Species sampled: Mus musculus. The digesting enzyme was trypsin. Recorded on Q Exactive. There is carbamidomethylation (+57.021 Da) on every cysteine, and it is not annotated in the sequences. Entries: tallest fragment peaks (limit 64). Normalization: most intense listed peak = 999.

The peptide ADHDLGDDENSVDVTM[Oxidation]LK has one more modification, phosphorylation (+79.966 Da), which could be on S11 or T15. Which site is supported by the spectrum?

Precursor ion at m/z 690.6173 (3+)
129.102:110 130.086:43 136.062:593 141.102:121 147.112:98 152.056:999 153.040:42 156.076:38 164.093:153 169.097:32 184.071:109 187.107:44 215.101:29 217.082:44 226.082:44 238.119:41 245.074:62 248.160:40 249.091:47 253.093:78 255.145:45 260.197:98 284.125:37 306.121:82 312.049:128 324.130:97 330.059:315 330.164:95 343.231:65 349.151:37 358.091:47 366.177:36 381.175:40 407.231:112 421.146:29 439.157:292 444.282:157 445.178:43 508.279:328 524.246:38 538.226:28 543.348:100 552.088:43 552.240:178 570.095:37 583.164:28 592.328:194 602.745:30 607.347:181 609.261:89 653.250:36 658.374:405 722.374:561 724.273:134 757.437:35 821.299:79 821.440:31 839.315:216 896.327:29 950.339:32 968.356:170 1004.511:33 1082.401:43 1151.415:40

The position is S11, as in ADHDLGDDENS[Phospho]VDVTM[Oxidation]LK. y4 at 508.279, y5 at 607.347 and y6 at 722.374 can be matched with the modification on S11, but not with it on T15.

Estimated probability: 99%
Annotation:
722.37 → y6
658.37 → y6-CH4SO
508.28 → y4
439.16 → b4
839.32 → b8
607.35 → y5
552.24 → b5
968.36 → b9
444.28 → y4-CH4SO
407.23 → y3
129.10 → y1-H2O
543.35 → y5-CH4SO
260.20 → y2
147.11 → y1
324.13 → b3
609.26 → b6
306.12 → b3-H2O
821.30 → b8-H2O
343.23 → y3-CH4SO
130.09 → y1-NH3
1082.40 → b10
1151.42 → b11-H3PO4
524.25 → a5
366.18 → internal HDL
1004.51 → y9-H3PO4
950.34 → b9-H2O
821.44 → y7
421.15 → b4-H2O